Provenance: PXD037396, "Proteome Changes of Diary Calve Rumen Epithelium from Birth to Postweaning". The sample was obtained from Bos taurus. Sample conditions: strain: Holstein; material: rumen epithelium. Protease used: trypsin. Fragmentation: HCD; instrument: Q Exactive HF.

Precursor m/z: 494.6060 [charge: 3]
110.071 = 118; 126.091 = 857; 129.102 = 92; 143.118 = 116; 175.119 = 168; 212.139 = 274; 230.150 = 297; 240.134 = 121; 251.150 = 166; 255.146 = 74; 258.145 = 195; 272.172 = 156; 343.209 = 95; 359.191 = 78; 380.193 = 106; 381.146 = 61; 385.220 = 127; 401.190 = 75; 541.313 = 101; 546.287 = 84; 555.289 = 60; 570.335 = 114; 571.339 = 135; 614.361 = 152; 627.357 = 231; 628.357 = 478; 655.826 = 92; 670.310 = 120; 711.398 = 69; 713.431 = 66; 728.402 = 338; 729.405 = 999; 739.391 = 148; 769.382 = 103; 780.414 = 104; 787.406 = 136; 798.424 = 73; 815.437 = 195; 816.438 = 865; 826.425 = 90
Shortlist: {"Q[Deamidated]VRTKVVDVHDGK": 0.70, "another sequence or form": 0.30}
Neutral mass: 1480.796 Da
Peaks accounted for: 110.071 -> immonium H, 129.102 -> y1-H2O, 385.220 -> b3, 555.289 -> y5, 614.361 -> b5, 627.357 -> y11++, 670.310 -> y6, 713.431 -> b6, 769.382 -> y7